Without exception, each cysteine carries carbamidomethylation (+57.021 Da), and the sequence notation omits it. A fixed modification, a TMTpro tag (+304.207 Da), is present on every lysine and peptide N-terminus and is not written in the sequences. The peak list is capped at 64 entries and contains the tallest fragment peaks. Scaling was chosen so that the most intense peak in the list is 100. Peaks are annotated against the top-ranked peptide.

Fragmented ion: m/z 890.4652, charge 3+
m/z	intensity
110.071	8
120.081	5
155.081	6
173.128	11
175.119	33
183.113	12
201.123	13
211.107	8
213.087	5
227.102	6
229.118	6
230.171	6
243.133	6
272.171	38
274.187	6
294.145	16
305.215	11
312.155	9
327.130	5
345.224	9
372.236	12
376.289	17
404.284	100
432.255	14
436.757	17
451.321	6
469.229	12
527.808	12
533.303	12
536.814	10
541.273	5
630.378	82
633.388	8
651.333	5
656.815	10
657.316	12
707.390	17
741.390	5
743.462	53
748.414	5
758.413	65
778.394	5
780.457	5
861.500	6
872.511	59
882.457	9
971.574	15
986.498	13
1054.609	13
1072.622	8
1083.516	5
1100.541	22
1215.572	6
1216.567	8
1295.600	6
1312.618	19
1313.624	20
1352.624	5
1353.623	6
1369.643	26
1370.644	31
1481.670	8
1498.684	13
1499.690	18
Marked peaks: 155.081 -> internal-GP | 173.128 -> internal-VT-CO | 175.119 -> y1 | 183.113 -> internal-VT-H2O | 201.123 -> internal-VT | 211.107 -> internal-EV-H2O | 213.087 -> internal-PN(deam) | 227.102 -> internal-PE | 229.118 -> internal-EV | 243.133 -> internal-EI | 274.187 -> y2 | 305.215 -> intact tag | 327.130 -> internal-PN(deam)N | 345.224 -> y3 | 376.289 -> a1 | 404.284 -> b1 | 432.255 -> y4 | 469.229 -> internal-PEIE | 533.303 -> y5 | 630.378 -> b3 | 656.815 -> y12(2+) | 657.316 -> y12(2+)+i | 741.390 -> y7-NH3 | 743.462 -> b4 | 758.413 -> y7 | 872.511 -> b5 | 971.574 -> b6 | 986.498 -> y9 | 1054.609 -> b7-H2O | 1072.622 -> b7 | 1083.516 -> y10-NH3 | 1100.541 -> y10 | 1215.572 -> y11 | 1216.567 -> y11+i | 1295.600 -> y12-NH3 | 1312.618 -> y12 | 1313.624 -> y12+i | 1352.624 -> y13-NH3 | 1353.623 -> y13-NH3+i | 1369.643 -> y13 | 1370.644 -> y13+i | 1481.670 -> y14-NH3 | 1498.684 -> y14 | 1499.690 -> y14+i
Peptide call: VPEIEVTVEGPN(deam)NNNPQTSAVR
Certainty: confident, 98%
Theoretical neutral mass: 2668.3629 Da | Precursor mass error: +4.1 ppm | Share of listed intensity explained: 80% | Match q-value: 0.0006 | Protein's organism: Homo sapiens

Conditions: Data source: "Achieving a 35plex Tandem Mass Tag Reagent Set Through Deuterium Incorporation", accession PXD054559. Species: Homo sapiens. Sample details: material: cells. Enzyme: trypsin. Fragmentation was carried out by HCD.